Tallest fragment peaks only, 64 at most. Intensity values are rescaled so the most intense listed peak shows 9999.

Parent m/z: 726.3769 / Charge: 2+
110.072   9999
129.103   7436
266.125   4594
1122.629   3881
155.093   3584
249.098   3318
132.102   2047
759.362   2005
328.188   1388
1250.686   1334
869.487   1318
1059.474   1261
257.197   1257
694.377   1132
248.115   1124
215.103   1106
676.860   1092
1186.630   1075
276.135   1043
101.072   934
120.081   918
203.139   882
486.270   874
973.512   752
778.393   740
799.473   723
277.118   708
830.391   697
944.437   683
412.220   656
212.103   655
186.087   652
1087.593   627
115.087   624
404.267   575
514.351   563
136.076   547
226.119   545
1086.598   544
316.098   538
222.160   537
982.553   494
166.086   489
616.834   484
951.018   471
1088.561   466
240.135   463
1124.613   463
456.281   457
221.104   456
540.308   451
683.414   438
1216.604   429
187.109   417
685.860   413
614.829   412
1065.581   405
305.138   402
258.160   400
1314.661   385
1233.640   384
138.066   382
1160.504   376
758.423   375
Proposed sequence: HQGM[+15.9949]LGERAPNLL, almost certain
Mods: oxidation on M4
Formula: C61H102N20O19S
Mass error: +2.9 ppm
Share of listed intensity explained: 44%
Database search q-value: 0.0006
Protein: Putative dihem cytochrome c (NITMOv2_3642, A0A0K2GGR8)
Measured neutral mass: 1450.739 Da
Peak identities: 101.07 -> Q immonium; 110.07 -> H immonium; 132.10 -> y1; 248.12 -> b2-H2O; 249.10 -> b2-NH3; 266.13 -> b2; 305.14 -> b3-H2O; 456.28 -> y4; 683.41 -> y6; 694.38 -> prec-CH4SO++; 869.49 -> y8; 982.55 -> y9; 1122.63 -> y11-CH4SO; 1186.63 -> y11; 1250.69 -> y12-CH4SO; 1314.66 -> y12

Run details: The sample is from Nitrospira moscoviensis. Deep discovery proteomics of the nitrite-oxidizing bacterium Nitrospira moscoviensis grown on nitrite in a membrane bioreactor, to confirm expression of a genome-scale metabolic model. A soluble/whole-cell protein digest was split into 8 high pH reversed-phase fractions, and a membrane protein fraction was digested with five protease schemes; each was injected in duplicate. Enzyme: chymotrypsin. Spectra from Q Exactive.